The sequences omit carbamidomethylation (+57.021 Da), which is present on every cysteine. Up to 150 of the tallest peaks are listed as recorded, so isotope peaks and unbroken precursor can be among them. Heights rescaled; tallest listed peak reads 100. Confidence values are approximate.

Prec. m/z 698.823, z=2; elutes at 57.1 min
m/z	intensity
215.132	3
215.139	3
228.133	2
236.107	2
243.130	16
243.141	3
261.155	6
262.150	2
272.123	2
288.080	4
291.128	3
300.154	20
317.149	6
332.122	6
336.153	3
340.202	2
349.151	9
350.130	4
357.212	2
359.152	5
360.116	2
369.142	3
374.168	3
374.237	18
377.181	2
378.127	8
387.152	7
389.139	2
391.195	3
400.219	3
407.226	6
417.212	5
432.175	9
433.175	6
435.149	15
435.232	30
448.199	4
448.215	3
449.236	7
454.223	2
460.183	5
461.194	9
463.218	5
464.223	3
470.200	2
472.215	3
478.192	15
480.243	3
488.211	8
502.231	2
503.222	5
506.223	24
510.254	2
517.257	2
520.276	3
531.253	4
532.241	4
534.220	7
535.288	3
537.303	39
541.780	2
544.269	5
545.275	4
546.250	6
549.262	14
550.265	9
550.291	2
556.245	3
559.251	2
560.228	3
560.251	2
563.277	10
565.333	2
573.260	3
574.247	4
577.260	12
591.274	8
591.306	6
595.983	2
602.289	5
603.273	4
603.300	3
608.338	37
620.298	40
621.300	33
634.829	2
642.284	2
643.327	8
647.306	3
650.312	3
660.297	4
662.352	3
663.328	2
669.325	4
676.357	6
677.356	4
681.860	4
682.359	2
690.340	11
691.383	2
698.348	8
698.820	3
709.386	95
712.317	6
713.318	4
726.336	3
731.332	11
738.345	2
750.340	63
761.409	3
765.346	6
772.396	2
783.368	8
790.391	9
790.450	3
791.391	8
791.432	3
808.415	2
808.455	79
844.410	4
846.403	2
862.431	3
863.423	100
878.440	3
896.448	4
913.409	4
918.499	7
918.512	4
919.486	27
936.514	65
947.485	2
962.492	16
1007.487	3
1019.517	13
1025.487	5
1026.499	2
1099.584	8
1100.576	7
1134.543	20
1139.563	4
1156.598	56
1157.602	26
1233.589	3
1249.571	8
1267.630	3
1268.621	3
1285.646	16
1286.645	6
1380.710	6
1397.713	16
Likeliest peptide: FDDGVLEADYPR (99%)
Modifications: none | Intensity explained: 24% | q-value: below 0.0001 | Neutral mass: 1395.631 Da
Fragment assignments:
- y7, 863.423
- y6, 750.340
- y3, 435.232
- a5, 506.223
- y10, 1134.543
- y8, 962.492
- b4, 435.149
- y9, 1019.517
- y11, 1249.571
- b3, 378.127
- int(DDGV), 387.152
- b5, 534.220
- a3, 350.130
- int(DDG), 288.080
- y4-H2O, 532.241
- y5-H2O, 603.300
- b6, 647.306
- prec 2+, 698.820
- y7-NH3, 846.403
- y10-NH3 2+, 559.251
- int(DGV), 272.123
- b3-H2O, 360.116
- y9 2+, 510.254

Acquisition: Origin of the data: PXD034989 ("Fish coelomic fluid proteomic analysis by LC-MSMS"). Cleavage enzyme: trypsin. The measurements were made on timsTOF Pro.